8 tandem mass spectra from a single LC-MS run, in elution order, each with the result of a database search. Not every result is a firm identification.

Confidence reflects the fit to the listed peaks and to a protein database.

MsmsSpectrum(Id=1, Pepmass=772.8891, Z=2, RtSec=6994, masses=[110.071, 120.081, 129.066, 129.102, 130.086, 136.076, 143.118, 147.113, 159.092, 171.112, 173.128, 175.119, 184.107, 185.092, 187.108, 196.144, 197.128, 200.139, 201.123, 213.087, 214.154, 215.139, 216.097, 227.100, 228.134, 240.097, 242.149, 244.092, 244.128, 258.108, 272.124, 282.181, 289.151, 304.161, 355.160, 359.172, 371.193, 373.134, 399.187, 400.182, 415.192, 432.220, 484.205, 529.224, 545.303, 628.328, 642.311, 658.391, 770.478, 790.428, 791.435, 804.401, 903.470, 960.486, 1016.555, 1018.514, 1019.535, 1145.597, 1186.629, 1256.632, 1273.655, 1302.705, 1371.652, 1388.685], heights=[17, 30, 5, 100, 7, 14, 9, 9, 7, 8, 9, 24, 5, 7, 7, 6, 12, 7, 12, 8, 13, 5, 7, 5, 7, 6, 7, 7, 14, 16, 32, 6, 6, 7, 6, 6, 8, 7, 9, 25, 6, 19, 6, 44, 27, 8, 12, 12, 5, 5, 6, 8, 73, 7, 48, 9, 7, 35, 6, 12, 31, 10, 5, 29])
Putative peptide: [Carbamidomethyl]-VDQEIMNIIQER [very likely]
Chemical formula: C64H109N19O23S; Precursor neutral mass: 1543.764 Da; Stretches of unproven order: M6-N7
Assigned peaks: [(129.102, "a1"), (903.470, "y7"), (1016.555, "y8"), (529.224, "b4"), (1145.597, "y9"), (272.124, "b2"), (1273.655, "y10"), (1388.685, "y11"), (545.303, "y4"), (400.182, "b3"), (175.119, "y1"), (432.220, "y3"), (258.108, "internal-QE"), (244.128, "a2"), (214.154, "internal-IQ-CO"), (1256.632, "y10-NH3"), (642.311, "b5"), (658.391, "y5"), (371.193, "internal-QEI"), (628.328, "y10-H2O++"), (373.134, "internal-DQE"), (304.161, "y2"), (200.139, "internal-NI-CO"), (216.097, "internal-DQ-CO"), (244.092, "internal-DQ"), (228.134, "internal-NI"), (242.149, "internal-IQ"), (359.172, "internal-IMN"), (415.192, "y3-NH3"), (240.097, "internal-QE-H2O"), (1371.652, "y11-NH3")]

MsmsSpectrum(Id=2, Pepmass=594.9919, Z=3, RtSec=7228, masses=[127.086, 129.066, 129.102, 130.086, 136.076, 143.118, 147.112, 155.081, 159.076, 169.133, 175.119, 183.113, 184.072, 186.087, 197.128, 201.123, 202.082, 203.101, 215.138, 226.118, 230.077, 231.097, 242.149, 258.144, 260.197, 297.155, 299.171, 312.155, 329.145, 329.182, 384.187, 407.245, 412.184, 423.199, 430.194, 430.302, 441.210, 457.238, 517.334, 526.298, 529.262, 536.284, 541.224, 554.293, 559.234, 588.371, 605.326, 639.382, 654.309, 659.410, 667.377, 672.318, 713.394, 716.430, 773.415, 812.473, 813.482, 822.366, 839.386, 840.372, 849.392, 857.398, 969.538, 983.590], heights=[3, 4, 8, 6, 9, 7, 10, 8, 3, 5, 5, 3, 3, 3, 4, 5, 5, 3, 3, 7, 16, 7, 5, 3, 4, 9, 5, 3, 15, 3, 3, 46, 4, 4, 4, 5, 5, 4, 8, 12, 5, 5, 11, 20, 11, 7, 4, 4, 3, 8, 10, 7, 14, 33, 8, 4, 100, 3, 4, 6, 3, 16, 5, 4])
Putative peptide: N[Deamidated]NVTEIQGIPGAASGLIK [likely]; alternatively NN[Deamidated]VTEIQGIPGAASGLIK [long shot]
The site of the modification is ambiguous.
Precursor neutral mass: 1781.954 Da
Assigned peaks for the first candidate: [(813.482, "y9"), (407.245, "y9++"), (716.430, "y8"), (230.077, "b2"), (857.398, "b8"), (329.145, "b3"), (559.234, "b5"), (541.224, "b5-H2O"), (147.112, "y1"), (297.155, "internal-PGAA"), (517.334, "y5"), (659.410, "y7"), (155.081, "internal-PG"), (129.102, "y1-H2O"), (226.118, "internal-PGA"), (672.318, "b6"), (231.097, "internal-TE"), (588.371, "y6"), (130.086, "y1-NH3"), (840.372, "b8-NH3"), (430.302, "y4"), (441.210, "internal-PGAASG"), (201.123, "internal-VT"), (202.082, "a2"), (299.171, "internal-IQG"), (242.149, "internal-IQ"), (260.197, "y2"), (412.184, "b4-H2O"), (430.194, "b4"), (129.066, "internal-GA"), (983.590, "y11"), (839.386, "b8-H2O"), (186.087, "internal-QG"), (329.182, "internal-ASGL"), (127.086, "internal-PG-CO"), (183.113, "internal-VT-H2O"), (159.076, "internal-AS"), (258.144, "internal-SGL"), (384.187, "internal-PGAAS"), (654.309, "b6-H2O"), (203.101, "internal-TE-CO")]

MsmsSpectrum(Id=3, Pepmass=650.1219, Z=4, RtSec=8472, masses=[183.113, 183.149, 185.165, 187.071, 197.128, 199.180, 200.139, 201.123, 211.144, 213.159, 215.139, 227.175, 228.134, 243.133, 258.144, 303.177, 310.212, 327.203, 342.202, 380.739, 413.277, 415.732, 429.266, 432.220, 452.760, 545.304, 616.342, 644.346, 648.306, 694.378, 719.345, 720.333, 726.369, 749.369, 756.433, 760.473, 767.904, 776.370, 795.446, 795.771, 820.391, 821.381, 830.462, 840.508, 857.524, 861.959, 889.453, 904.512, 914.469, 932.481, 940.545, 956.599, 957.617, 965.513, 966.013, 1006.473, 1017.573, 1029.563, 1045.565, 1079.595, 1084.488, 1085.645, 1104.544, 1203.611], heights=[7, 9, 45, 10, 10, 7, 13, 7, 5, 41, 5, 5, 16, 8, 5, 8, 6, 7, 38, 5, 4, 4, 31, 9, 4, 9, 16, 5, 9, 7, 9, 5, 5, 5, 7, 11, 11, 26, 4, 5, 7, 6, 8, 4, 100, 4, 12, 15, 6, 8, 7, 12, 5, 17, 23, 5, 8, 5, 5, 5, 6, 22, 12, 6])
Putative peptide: VLNIVKPNVGHFRELYESILQK picked at isotope +1 [toss-up]
Precursor neutral mass: 2596.458 Da (M+1 peak)
Assigned peaks: [(185.165, "a2"), (213.159, "b2"), (966.013, "y16++ isotope"), (965.513, "y16++"), (327.203, "b3"), (940.545, "b16++"), (1029.563, "y17++"), (258.144, "y2-NH3"), (795.446, "y20+++")]

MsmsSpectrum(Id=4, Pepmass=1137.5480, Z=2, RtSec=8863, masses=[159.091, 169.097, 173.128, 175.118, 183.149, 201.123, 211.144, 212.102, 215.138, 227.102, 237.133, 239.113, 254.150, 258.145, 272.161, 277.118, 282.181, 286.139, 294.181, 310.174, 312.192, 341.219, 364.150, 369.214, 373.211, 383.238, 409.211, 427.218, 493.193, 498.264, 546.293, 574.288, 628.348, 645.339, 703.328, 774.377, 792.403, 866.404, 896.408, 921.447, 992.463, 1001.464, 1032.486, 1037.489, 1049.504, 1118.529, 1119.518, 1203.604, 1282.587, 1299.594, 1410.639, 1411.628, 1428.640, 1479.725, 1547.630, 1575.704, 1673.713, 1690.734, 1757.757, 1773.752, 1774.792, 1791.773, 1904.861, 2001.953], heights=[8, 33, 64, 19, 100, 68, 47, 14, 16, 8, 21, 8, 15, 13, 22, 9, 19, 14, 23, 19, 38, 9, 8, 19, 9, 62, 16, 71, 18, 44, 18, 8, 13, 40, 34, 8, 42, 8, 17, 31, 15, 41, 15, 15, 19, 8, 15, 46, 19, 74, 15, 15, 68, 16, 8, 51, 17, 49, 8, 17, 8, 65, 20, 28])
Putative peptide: SIAPITDFEYSQEFFDHVK picked at isotope +1 [near certain]
Chemical formula: C106H149N23O33; Precursor neutral mass: 2273.081 Da (M+1 peak); Stretches of unproven order: S1-I2, Y10-S11, H17-K19
Assigned peaks: [(183.149, "internal-PI-CO"), (1299.594, "y10"), (427.218, "internal-PITD"), (1428.640, "y11"), (201.123, "b2"), (1791.773, "y14"), (173.128, "a2"), (383.238, "y3"), (1575.704, "y12"), (1690.734, "y13"), (211.144, "internal-PI"), (498.264, "y4"), (792.403, "y6"), (1001.464, "y16++"), (645.339, "y5"), (312.192, "internal-PIT"), (703.328, "internal-PITDFE"), (169.097, "internal-AP"), (921.447, "y7"), (2001.953, "y16"), (294.181, "internal-PIT-H2O"), (272.161, "b3"), (237.133, "internal-HV"), (1904.861, "y15"), (369.214, "b4"), (282.181, "internal-IAP"), (1282.587, "y10-NH3"), (1049.504, "y8"), (493.193, "internal-TDFE"), (1773.752, "y14-H2O"), (896.408, "y14++"), (1673.713, "y13-NH3"), (215.138, "internal-IT"), (1119.518, "b10-H2O"), (1411.628, "y11-NH3"), (1032.486, "y8-NH3"), (992.463, "y16-H2O++"), (254.150, "b3-H2O"), (1410.639, "y11-H2O"), (277.118, "internal-FE"), (341.219, "a4"), (364.150, "internal-TDF"), (574.288, "internal-PITDF"), (1118.529, "y9-H2O")]

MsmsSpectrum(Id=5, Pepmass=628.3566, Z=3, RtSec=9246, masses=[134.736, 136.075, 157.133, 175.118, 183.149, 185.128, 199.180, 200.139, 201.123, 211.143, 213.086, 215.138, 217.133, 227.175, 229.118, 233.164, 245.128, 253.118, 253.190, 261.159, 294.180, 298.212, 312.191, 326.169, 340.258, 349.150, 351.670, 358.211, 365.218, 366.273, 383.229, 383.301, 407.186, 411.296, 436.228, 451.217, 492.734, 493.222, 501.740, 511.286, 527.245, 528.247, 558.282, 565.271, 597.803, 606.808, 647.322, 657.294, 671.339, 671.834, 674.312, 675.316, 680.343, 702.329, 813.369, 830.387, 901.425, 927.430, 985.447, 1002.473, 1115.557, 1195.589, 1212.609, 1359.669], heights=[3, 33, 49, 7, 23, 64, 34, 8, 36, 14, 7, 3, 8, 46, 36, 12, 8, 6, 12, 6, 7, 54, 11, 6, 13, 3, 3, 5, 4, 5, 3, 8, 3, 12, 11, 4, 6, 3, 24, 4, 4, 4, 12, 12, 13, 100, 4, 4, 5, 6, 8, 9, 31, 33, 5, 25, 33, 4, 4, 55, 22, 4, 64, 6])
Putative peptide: ALLLLFPLTAQHENFR [near certain]
Chemical formula: C89H139N23O22; Precursor neutral mass: 1882.048 Da; Stretches of unproven order: A1-L2, N14-F15
Assigned peaks: [(606.808, "y10++"), (185.128, "b2"), (1212.609, "y10"), (1002.473, "y8"), (298.212, "b3"), (157.133, "a2"), (227.175, "internal-LL"), (199.180, "internal-LL-CO"), (702.329, "y5"), (901.425, "y7"), (680.343, "y11++"), (830.387, "y6"), (501.740, "y8++"), (183.149, "internal-PL-CO"), (1115.557, "y9"), (211.143, "internal-PL"), (597.803, "y10-H2O++"), (340.258, "internal-LLL"), (565.271, "y4"), (558.282, "y9++"), (411.296, "b4"), (233.164, "internal-LF-CO"), (312.191, "internal-PLT"), (436.228, "y3"), (245.128, "internal-FP"), (217.133, "internal-FP-CO"), (383.301, "a4"), (175.118, "y1"), (294.180, "internal-PLT-H2O"), (1359.669, "y11"), (671.834, "y11-NH3++"), (261.159, "internal-LF"), (492.734, "y8-H2O++"), (358.211, "internal-LFP"), (813.369, "y6-NH3"), (671.339, "y11-H2O++"), (451.217, "y7++"), (985.447, "y8-NH3"), (1195.589, "y10-NH3"), (511.286, "internal-PLTAQ"), (493.222, "y8-NH3++"), (351.670, "y5++"), (215.138, "internal-LT"), (407.186, "y6-NH3++"), (383.229, "internal-PLTA")]

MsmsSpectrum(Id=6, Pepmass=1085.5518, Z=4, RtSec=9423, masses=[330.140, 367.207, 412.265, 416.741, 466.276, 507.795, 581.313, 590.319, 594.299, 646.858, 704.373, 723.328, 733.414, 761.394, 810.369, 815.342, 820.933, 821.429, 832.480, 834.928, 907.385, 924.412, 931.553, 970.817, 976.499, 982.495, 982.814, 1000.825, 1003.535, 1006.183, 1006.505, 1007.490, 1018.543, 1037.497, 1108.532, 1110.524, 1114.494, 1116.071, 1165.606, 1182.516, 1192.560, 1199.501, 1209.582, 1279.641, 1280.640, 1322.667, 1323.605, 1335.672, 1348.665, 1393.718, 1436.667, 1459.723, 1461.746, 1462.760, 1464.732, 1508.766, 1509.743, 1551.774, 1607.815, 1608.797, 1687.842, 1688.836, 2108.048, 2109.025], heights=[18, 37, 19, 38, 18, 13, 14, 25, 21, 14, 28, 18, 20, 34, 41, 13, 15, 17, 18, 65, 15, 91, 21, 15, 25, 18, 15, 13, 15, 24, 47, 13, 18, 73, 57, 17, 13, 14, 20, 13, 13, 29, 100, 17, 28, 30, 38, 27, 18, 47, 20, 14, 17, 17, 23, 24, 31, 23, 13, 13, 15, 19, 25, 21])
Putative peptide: RAALPSHVVTM[Oxidation]LDNFPTNLHPMSQLSAAITALNSESNFAR picked at isotope +1 [very likely]
Chemical formula: C188H301N55O59S2; Precursor neutral mass: 4338.178 Da (M+1 peak); Stretches of unproven order: R1-L4, P5-H7, T10-M11, P16-H20, P21-L25, S36-R40
Assigned peaks: [(1209.582, "y11"), (924.412, "y8"), (1037.497, "y9"), (834.928, "b15++"), (1108.532, "y10"), (1393.718, "y13"), (810.369, "y7"), (416.741, "b8++"), (367.207, "b7++"), (761.394, "b14++"), (1322.667, "y12"), (704.373, "b13++"), (1335.672, "y25++"), (590.319, "b11++"), (2108.048, "y20"), (1508.766, "b28++"), (1006.183, "b28+++"), (1464.732, "y14"), (1551.774, "y15"), (931.553, "b9"), (594.299, "y5"), (733.414, "b7"), (412.265, "b4"), (832.480, "b8"), (466.276, "b9++"), (982.495, "b27+++"), (723.328, "y6"), (907.385, "y8-NH3"), (1116.071, "b20++"), (646.858, "b12++"), (581.313, "b11-H2O++"), (1192.560, "y11-NH3"), (507.795, "b10-H2O++")]

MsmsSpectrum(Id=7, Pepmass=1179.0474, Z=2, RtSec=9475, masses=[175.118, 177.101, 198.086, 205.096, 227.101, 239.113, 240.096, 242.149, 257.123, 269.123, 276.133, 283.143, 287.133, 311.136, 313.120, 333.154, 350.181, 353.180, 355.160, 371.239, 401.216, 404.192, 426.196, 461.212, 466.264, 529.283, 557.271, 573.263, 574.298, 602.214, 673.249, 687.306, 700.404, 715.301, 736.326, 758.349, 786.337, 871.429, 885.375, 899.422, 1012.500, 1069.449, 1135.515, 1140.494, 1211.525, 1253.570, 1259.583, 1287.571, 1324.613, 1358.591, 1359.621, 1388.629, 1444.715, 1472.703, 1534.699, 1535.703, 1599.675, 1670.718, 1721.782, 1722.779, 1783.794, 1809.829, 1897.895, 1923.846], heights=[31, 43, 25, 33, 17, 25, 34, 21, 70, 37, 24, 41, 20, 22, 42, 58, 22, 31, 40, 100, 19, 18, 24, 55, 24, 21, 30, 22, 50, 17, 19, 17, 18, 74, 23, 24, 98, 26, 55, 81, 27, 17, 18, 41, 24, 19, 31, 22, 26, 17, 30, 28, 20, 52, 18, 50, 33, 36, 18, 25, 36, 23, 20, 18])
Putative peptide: GFQQILAGEYDHLPEQAFYM [near certain]
Chemical formula: C109H153N25O32S; Precursor neutral mass: 2356.080 Da; Stretches of unproven order: G1-F2, G8-D11, P14-A17, Y19-M20
Assigned peaks: [(333.154, "b3"), (461.212, "b4"), (885.375, "y7"), (1472.703, "b13"), (574.298, "b5"), (177.101, "a2"), (313.120, "y2"), (355.160, "internal-PEQ"), (1670.718, "y14"), (1783.794, "y15"), (1599.675, "y13"), (205.096, "b2"), (1359.621, "b12"), (557.271, "b5-NH3"), (426.196, "internal-PEQA"), (1809.829, "b16-NH3"), (736.326, "internal-PEQAFY"), (573.263, "internal-PEQAF"), (242.149, "internal-LAG"), (1897.895, "b17"), (1444.715, "a13"), (404.192, "internal-FQQ"), (1135.515, "y9")]

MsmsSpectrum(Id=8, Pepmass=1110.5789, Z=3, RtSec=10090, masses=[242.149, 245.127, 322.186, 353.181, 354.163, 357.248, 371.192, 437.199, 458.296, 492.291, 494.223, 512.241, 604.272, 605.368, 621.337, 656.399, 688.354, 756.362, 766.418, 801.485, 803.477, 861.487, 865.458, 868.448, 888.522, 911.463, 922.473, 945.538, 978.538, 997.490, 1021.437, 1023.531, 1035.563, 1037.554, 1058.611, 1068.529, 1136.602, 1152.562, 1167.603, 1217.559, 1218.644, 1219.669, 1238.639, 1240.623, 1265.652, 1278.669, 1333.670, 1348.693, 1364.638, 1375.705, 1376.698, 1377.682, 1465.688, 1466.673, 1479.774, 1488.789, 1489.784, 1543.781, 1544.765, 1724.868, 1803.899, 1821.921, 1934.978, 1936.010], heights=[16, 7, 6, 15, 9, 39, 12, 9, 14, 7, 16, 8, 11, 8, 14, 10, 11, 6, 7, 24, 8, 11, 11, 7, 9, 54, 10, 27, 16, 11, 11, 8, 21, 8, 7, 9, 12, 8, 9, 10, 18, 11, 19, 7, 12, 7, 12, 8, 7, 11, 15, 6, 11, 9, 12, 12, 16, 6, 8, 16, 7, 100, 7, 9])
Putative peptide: QIETGPFLEAVAHLPPFFDC[Carbamidomethyl]LGSPVFTPIK picked at isotope +2 [very likely]
Chemical formula: C158H235N35O42S; Precursor neutral mass: 3328.715 Da (M+2 peak); Stretches of unproven order: Q1-I2, T4-L14, P16-F18, P24-V25, P28-K30
Assigned peaks: [(1821.921, "y16"), (911.463, "y16++"), (357.248, "y3"), (945.538, "y9"), (801.485, "y7"), (1238.639, "b12-H2O"), (1218.644, "y11"), (1489.784, "b14-H2O isotope"), (242.149, "b2"), (1724.868, "y15"), (1376.698, "b13-H2O isotope"), (353.181, "b3-H2O"), (458.296, "y4"), (1333.670, "y12"), (371.192, "b3"), (1488.789, "b14-H2O"), (688.354, "b13-H2O++"), (1375.705, "b13-H2O"), (997.490, "b9-H2O"), (604.272, "internal-PPFFD"), (1068.529, "b10-H2O"), (1167.603, "b11-H2O"), (888.522, "y8"), (354.163, "b3-NH3"), (605.368, "y5"), (868.448, "b8-H2O"), (1803.899, "y16-H2O"), (1058.611, "y10"), (245.127, "internal-PF"), (322.186, "internal-AHL"), (756.362, "b7-NH3"), (1543.781, "y28++")]

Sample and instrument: Sampled organism(s): Mus musculus. Sample conditions: genotype: wild type. Protein cleavage by trypsin. Setup: Q Exactive Plus, HCD.